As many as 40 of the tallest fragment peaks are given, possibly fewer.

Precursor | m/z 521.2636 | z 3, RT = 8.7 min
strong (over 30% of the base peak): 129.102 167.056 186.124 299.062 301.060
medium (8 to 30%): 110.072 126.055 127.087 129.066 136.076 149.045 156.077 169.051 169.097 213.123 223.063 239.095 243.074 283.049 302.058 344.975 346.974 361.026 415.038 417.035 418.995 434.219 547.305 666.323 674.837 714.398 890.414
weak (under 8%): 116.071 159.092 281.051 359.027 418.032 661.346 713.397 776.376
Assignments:
- 434.219: y3+
- 547.305: y4+
- 661.346: y5+
- 776.376: y6+
- 890.414: y7+
- 674.837: y11++
- 666.323: y11-NH3++
- 186.124: a2+
Match: NVSKDKNDNLQRM
Probability: 99%
Other contenders: none in contention
Mass error: +0.7 ppm; Explained intensity: 17%; Bonds covered: 6 of 12; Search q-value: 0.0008; From protein: omega-amidase (HERILL_LOCUS7309, A0A7R8UPA0); Location: 13-25; Taxon: Hermetia illucens; Neutral mass: 1560.769 Da; Order not shown by the fragments: N1-V2, S3-K6, Q11-M13

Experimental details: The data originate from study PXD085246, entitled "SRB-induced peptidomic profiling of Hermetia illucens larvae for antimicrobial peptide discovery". The sample was taken from Hermetia illucens. Sample conditions: material: whole larvae; time: fifth-instar larvae, 24 h after challenge; treatment: untreated control; extract: 8 M urea lysate, ultrafiltration filtrate (peptides). Peptides analyzed as is, no protease digest. The peptide ions were fragmented by HCD; the mass spectrometer was Q Exactive HF-X.